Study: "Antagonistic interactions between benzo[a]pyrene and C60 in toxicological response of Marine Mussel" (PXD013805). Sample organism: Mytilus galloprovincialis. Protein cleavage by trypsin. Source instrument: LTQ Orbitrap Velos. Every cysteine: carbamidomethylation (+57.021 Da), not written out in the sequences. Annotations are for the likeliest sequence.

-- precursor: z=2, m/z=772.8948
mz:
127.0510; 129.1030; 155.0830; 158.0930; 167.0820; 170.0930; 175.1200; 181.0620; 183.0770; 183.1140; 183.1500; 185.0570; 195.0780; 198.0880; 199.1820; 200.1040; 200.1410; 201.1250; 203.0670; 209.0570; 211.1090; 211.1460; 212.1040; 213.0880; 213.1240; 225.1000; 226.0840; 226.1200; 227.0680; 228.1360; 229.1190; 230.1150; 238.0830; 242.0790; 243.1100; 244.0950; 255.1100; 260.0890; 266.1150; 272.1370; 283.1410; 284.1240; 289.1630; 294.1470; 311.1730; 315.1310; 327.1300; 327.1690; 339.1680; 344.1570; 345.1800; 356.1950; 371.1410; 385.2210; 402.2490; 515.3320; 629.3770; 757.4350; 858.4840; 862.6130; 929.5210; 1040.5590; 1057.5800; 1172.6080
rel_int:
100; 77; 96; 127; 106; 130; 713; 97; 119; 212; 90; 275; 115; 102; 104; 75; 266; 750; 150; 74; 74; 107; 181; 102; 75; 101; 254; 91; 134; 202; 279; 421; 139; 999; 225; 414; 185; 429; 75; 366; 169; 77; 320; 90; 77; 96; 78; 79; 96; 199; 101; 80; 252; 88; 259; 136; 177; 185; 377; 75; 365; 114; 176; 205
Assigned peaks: b2-H2O at 127.0510 | y1-NH3 at 158.0930 | y1 at 175.1200 | int. SD-H2O at 185.0570 | int. QA at 200.1040 | int. NL-CO at 200.1410 | int. DL-CO at 201.1250 | int. SD at 203.0670 | int. TQ-H2O at 212.1040 | int. NL at 228.1360 | int. DL at 229.1190 | int. TQ at 230.1150 | b3-H2O at 242.0790 | int. QN at 243.1100 | int. DQ at 244.0950 | b3 at 260.0890 | y2-NH3 at 272.1370 | y2 at 289.1630 | int. DQA at 315.1310 | int. TQN at 344.1570 | int. QNL at 356.1950 | y3-NH3 at 385.2210 | y3 at 402.2490 | y4 at 515.3320 | y5 at 629.3770 | y6 at 757.4350 | y7 at 858.4840 | y8 at 929.5210 | y9-NH3 at 1040.5590 | y9 at 1057.5800 | y10 at 1172.6080
Matches:
1) GSDLDQATQNLLNR | 99%
Molecular formula: C62H105N21O25; Calculated mass: 1543.7590 Da; Error: +10.4 ppm; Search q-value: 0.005; Protein match: ATP synthase subunit alpha (MGAL_10B056553, A0A8B6CRC1); Residues: 448-461; Taxon: Mytilus galloprovincialis; Precursor neutral mass: 1543.775 Da; Termini: one end was not made by the enzyme; Residues whose order the peaks leave open: G1-D3